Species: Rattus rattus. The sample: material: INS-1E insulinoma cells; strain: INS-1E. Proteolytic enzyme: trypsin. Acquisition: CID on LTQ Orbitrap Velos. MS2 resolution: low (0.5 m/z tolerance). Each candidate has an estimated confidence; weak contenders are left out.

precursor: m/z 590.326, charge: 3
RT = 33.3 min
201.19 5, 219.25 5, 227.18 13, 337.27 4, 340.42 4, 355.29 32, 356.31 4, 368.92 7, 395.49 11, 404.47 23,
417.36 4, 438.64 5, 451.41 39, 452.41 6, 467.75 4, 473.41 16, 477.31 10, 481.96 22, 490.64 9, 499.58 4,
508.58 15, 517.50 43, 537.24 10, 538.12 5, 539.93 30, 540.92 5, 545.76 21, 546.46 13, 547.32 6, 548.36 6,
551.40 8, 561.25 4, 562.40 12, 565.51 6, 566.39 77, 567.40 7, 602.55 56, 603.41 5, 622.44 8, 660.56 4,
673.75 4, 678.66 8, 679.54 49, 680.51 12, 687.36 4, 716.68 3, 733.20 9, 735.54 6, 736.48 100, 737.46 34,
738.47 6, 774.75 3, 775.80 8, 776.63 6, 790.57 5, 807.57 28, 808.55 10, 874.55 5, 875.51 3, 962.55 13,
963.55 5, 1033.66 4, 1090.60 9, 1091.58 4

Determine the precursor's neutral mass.
1767.956 Da, found by subtracting 1.00728 from the m/z and multiplying the difference by 3.

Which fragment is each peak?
{"y1": 451.41, "y2": 566.39, "y3": 679.54, "y3++": 340.42, "y4": 807.57, "y6": 1033.66, "y6++": 517.50, "b2": 551.40, "b3": 622.44, "b4": 736.48, "b5++": 417.36, "b6": 962.55, "b6++": 481.96, "b7": 1090.60, "b7++": 545.76, "b8++": 602.55, "y2-H2O": 548.36, "y4-NH3": 790.57, "y6-H2O++": 508.58, "y4++ or b1": 404.47, "y1 iso1": 452.41, "y2 iso1": 567.40, "y3 iso1": 680.51, "b4 iso1": 737.46, "y4 iso1": 808.55, "b6 iso1": 963.55, "b7 iso1": 1091.58}

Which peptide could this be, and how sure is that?
(+304.21)-VM(+15.99)ANPEQIDK(+304.21) [firm]

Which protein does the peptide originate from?
X-ray repair cross-complementing protein 6 (G22p1, Q8VIB1, Rattus norvegicus), residues 450 to 459; the same sequence is also encoded elsewhere (other genes: 1).

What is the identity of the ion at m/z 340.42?
m/z 340.42 is labelled y3++, which refers to the last 3 residues (IDK), charge 2+.

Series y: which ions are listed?
y1, y2, y3, y4 and y6.

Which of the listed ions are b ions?
b2, b3, b4, b5, b6, b7 and b8.